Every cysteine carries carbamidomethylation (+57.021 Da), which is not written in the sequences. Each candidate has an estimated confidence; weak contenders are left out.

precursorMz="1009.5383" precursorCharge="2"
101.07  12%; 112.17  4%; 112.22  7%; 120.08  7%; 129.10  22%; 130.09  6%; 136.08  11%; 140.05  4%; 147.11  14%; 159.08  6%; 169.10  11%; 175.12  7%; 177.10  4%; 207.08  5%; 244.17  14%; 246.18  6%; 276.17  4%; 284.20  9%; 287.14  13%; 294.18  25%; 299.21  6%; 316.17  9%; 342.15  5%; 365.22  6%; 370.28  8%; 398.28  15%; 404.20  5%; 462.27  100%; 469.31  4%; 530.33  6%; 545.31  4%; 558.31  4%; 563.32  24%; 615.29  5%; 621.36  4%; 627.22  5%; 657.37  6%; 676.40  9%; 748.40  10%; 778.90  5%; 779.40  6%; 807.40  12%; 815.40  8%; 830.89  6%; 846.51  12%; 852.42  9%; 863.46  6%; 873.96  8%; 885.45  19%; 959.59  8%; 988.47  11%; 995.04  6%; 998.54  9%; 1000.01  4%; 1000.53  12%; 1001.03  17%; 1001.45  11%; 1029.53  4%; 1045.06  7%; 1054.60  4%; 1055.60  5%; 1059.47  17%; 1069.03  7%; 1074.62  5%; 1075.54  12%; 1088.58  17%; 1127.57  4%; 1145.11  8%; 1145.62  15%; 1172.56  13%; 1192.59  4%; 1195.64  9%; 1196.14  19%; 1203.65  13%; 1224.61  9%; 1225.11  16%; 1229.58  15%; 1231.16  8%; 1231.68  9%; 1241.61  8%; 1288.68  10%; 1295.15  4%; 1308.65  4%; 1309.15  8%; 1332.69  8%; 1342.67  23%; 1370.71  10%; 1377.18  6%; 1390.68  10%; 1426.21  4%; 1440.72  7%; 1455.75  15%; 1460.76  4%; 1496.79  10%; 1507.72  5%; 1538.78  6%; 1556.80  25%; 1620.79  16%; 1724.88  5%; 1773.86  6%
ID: KGLVCQEEDIGLLTPAFK [very high, 99%]
Modifications: only the fixed ones | Calculated monoisotopic mass: 2017.0554 Da | Mass error: +3.3 ppm | Matched intensity: 53% | Cleavages seen: 15 of 17
Peak labels: y4 462.27, y2 294.18, b14 1556.80, y5 563.32, b12 1342.67, y1-H2O 129.10, b9 1059.47, parent-NH3++ 1001.03, y14 1620.79, b4 398.28, b11 1229.58, b13 1455.75, y1 147.11, b10 1172.56, y11 1203.65, imm(Q) 101.07, y8 846.51, parent-H2O++ 1000.53, b2-NH3 169.10, int(PAF) 316.17, y6 676.40, int(IGL) 284.20, a4 370.28, y9 959.59, b7 815.40, y12 1332.69, imm(F) 120.08, y1-NH3 130.09, b3 299.21, b14-H2O 1538.78, b14++ isotope 779.40, y3 365.22, b11++ 615.29, b14++ 778.90, y10 1074.62, b16 1724.88, y5-H2O 545.31, b5 558.31, y2-H2O 276.17, y13 1460.76

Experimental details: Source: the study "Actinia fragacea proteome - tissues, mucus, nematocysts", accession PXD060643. Organism(s): Actinia fragacea. Sample conditions: extract: SDT buffer protein extract, trypsin digest. Proteins were proteolysed with trypsin. Instrument: Q Exactive HF; fragmentation: HCD.